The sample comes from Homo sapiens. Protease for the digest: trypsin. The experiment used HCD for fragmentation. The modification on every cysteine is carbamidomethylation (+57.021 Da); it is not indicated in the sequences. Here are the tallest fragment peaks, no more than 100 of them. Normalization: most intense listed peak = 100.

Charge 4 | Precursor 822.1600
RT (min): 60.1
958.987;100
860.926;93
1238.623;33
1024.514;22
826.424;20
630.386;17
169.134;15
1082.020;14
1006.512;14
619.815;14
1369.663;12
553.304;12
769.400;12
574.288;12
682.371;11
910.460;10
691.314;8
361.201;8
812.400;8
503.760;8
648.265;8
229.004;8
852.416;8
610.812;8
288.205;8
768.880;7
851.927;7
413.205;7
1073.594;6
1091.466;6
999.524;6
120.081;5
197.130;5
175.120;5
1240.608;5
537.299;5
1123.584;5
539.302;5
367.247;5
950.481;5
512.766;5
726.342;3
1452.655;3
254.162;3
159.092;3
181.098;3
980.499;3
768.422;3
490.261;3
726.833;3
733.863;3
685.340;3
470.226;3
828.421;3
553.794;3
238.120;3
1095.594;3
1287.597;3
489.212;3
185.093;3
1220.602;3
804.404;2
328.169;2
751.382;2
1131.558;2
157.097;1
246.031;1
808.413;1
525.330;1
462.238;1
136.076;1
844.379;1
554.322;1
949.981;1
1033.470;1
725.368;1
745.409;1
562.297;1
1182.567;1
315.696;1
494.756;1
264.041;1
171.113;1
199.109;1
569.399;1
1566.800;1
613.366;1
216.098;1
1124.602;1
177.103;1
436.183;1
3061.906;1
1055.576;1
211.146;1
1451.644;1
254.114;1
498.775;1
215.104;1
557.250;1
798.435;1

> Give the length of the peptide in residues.
28 amino acid residues.

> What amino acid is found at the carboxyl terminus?
The residue is arginine (R).

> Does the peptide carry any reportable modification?
No reportable modification.

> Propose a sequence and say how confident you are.
  RPLWESGPTVDMPVPSSFNDISQDWRLR [secure]

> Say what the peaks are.
958.987,y16^2
860.926,y14^2
1238.623,b11
1024.514,b9
826.424,b7
630.386,y4
169.134,int(PV-CO)
1082.020,y18^2
1006.512,b9-H2O
619.815,b11^2
1369.663,b12
769.400,b6
574.288,y14^3
682.371,b5
910.460,y15^2
812.400,y13^2
503.760,b9-H2O^2
648.265,int(PSSFND)
852.416,y14-NH3^2
610.812,b11-H2O^2
288.205,y2
768.880,y12^2
851.927,y14-H2O^2
413.205,int(PTVD)
1073.594,y8
120.081,F immonium
197.130,int(PV)
175.120,y1
537.299,y8^2
1123.584,b10
367.247,b3
950.481,y16-NH3^2
512.766,b9^2
254.162,b2
159.092,W immonium
181.098,int(PT-H2O)
733.863,b13^2
685.340,b12^2
553.794,b10-NH3^2
1095.594,a10
185.093,int(PS)
1220.602,b11-H2O
328.169,int(MPV)
1131.558,y19^2
157.097,int(PS-CO)
808.413,b7-H2O
462.238,b8^2
949.981,y16-H2O^2
725.368,y11^2
745.409,y5
562.297,b10^2
315.696,y4^2
171.113,int(PT-CO)
199.109,int(PT)
613.366,y4-NH3
216.098,int(SQ)
436.183,int(SSFN)
1055.576,y8-H2O
211.146,int(PL)
215.104,int(VD)

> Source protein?
Beta-glucuronidase (GUSB, P08236), residues 66 to 93.

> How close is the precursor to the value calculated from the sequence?
The calculated m/z is 822.1582, so the error is +2.2 ppm.

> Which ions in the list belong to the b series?
b2, b3, b5, b6, b7, b8, b9, b10, b11, b12 and b13.

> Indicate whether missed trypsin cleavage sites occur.
1, after R26.